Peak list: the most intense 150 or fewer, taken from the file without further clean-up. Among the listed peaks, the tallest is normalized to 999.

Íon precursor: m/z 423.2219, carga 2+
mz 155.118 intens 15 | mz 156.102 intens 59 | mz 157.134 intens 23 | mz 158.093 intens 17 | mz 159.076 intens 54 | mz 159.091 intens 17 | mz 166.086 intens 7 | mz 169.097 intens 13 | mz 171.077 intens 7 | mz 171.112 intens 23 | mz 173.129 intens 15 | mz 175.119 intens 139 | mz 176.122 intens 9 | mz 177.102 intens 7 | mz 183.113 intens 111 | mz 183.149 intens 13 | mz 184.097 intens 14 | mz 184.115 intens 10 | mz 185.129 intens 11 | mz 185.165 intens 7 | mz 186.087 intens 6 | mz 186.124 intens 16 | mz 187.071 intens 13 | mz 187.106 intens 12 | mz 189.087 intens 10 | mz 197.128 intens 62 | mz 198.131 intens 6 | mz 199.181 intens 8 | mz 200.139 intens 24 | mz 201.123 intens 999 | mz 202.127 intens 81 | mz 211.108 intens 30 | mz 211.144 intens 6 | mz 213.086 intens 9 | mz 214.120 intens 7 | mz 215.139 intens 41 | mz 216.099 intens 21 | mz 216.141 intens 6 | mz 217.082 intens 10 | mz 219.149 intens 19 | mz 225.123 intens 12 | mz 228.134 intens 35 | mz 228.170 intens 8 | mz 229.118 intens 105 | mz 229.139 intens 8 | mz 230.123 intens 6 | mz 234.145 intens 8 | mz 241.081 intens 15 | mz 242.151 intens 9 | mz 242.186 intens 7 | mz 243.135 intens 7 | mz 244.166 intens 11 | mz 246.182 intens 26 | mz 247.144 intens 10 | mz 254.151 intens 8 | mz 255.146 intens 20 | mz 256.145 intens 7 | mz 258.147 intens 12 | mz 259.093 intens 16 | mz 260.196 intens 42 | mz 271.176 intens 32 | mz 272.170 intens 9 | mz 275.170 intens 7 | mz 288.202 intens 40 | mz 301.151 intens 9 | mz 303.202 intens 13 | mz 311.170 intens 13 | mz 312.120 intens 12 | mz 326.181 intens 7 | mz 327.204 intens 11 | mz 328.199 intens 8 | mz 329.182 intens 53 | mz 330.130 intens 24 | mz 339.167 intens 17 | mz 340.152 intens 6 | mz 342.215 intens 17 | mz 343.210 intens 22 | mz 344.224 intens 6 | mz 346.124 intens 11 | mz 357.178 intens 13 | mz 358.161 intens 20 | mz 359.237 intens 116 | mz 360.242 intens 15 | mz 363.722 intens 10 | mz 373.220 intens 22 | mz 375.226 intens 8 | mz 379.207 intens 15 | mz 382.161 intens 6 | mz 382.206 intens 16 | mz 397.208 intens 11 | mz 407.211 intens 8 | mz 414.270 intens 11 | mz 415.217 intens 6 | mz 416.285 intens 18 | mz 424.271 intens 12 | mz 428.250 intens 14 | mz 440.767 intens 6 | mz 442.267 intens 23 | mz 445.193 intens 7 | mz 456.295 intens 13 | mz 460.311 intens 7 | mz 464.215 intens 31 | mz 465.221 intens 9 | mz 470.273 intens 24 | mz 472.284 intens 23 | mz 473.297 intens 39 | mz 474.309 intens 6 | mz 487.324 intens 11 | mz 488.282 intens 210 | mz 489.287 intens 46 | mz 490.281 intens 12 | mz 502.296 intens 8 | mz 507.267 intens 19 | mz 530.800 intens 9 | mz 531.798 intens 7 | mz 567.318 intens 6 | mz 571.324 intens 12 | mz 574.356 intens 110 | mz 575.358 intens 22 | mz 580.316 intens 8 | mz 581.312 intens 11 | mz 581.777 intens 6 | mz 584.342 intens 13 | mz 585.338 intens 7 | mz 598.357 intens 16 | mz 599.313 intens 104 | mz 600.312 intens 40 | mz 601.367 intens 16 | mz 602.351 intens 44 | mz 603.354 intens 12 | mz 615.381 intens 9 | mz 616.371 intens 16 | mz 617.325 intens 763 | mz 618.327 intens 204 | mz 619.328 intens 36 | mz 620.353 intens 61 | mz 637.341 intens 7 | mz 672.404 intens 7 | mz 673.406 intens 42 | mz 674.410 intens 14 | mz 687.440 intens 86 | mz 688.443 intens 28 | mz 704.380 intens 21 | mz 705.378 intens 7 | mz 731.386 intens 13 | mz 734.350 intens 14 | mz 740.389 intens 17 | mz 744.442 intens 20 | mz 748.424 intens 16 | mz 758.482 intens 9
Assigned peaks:
157.134,internal AI-CO
158.093,y1-NH3+
175.119,y1+
176.122,y1+ isotope
185.129,internal AI
201.123,a2+
202.127,a2+ isotope
211.108,b2-H2O+
215.139,internal IE-CO
216.141,internal IE-CO isotope
225.123,internal IE-H2O
229.118,b2+
230.123,b2+ isotope
241.081,internal EE-H2O
243.135,internal IE
259.093,internal EE
271.176,y2-NH3+
288.202,y2+
312.120,internal EEA-H2O
330.130,internal EEA
340.152,b3-H2O+
342.215,y3-NH3+
358.161,b3+
359.237,y3+
360.242,y3+ isotope
470.273,y4-H2O+
488.282,y4+
489.287,y4+ isotope
599.313,y5-H2O+
600.312,y5-H2O+ isotope
617.325,y5+
618.327,y5+ isotope
619.328,y5+ 2nd isotope
Putative IDs:
1. DIEEAIR, probability 98%
Elemental formula: C35H60N10O14; Monoisotopic mass: 844.4290 Da; Precursor mass error: +0.2 ppm; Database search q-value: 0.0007; Organism: Aquifex aeolicus; Residues the ladder does not order: D1-I2

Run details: The analysed material came from Aquifex aeolicus. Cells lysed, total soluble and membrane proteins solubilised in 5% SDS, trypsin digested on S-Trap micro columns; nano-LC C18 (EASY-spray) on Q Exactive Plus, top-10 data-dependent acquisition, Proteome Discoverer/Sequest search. Sample conditions: strain: VF5; material: cells; medium: SME mineral medium with thiosulfate under H2/CO2; time: late exponential phase; extract: total protein extract (5% SDS), S-Trap digestion. The enzyme used for digestion was trypsin. Which fragmentation method? HCD.